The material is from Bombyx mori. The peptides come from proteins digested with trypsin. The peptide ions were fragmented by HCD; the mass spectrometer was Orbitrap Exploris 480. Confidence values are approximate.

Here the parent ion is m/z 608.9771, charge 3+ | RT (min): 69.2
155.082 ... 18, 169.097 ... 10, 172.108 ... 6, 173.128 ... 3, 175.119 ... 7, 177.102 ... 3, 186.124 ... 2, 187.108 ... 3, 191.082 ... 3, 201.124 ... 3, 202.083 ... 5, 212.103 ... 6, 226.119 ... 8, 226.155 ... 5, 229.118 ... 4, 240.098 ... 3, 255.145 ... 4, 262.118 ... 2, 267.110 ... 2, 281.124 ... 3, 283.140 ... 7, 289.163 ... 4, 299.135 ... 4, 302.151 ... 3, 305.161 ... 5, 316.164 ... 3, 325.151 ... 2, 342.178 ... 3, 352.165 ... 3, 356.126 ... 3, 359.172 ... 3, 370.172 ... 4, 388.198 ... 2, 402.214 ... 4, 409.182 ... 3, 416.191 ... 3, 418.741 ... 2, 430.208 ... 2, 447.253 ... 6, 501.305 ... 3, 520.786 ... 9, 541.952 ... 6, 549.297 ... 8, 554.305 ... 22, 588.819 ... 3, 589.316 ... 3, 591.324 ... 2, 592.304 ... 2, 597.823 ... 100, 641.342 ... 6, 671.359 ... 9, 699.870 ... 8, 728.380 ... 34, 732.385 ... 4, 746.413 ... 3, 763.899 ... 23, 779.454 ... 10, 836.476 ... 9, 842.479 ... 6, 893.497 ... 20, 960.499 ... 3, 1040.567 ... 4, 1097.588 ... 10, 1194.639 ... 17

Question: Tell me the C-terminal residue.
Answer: R, arginine.

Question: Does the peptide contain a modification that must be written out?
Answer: No, there is none to report.

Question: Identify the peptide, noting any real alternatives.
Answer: SGGPAGGFPGFGGPKPGAGPR [99%]

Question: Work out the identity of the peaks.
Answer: [(155.082, "internal GP"), (169.097, "internal PA"), (175.119, "y1"), (202.083, "b3"), (212.103, "internal GGP"), (226.119, "internal GPA"), (226.155, "internal PK"), (255.145, "y2-NH3"), (262.118, "internal GGF"), (281.124, "b4-H2O"), (283.140, "internal GGPA"), (299.135, "b4"), (302.151, "internal GFP"), (342.178, "a5"), (352.165, "b5-H2O"), (359.172, "internal GGFP"), (370.172, "b5"), (409.182, "b6-H2O"), (416.191, "internal PGFGG"), (418.741, "y9 2+"), (430.208, "internal PAGGF"), (447.253, "y10 2+"), (520.786, "y11 2+"), (541.952, "y18 3+"), (549.297, "y12 2+"), (554.305, "y6"), (589.316, "y13-NH3 2+"), (597.823, "y13 2+"), (671.359, "y14 2+"), (699.870, "y15 2+"), (728.380, "y16 2+"), (763.899, "y17 2+"), (779.454, "y8"), (836.476, "y9"), (893.497, "y10"), (1040.567, "y11"), (1097.588, "y12"), (1194.639, "y13")]